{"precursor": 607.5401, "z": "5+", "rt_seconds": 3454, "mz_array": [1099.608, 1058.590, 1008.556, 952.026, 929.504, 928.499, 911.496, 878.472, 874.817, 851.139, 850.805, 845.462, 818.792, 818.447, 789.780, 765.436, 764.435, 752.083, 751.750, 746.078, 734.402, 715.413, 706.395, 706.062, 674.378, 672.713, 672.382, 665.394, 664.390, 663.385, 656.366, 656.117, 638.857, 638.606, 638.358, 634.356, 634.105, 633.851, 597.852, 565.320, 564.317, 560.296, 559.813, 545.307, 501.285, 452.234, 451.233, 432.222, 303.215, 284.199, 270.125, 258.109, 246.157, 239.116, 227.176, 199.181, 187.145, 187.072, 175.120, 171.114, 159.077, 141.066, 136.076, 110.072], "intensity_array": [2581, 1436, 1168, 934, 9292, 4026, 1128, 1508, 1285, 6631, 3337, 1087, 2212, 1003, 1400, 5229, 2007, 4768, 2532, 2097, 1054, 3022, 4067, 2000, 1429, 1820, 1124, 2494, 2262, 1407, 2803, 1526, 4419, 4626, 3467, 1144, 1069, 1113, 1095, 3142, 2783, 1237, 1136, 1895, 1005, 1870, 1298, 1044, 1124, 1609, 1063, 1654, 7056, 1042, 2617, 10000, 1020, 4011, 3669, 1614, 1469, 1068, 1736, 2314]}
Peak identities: y(1) at 175.120 | y(4) at 560.296 | y(12)(3+) at 501.285 | y(17)(3+) at 672.382 | y(18)(2+) at 1058.590 | y(18)(3+) at 706.062 | y(19)(3+) at 751.750 | y(21)(3+) at 818.447 | y(22)(3+) at 850.805 | b(2) at 227.176 | b(3) at 284.199 | a(2) at 199.181 | internal-GEA at 258.109 | Imm-H at 110.072 | y(17)(3+)+i at 672.713 | y(18)(3+)+i at 706.395 | y(19)(3+)+i at 752.083 | y(22)(3+)+i at 851.139
Candidate: LLGEAPSLHTLSLAENSLTRLTRHTFR
P(correct): 0.90
Calculated monoisotopic mass: 3032.6520 Da
Error: +4.0 ppm
Share of listed intensity explained: 34%
Bonds covered: 10 of 26
Neutral mass: 3032.664 Da
Order not fixed by the main ion series: E4-A5, S7-L8, L11-E15, N16-R23, H24-F26

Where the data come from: The origin of the sample is Homo sapiens. Protease used: trypsin. Precursor fragmentation: HCD.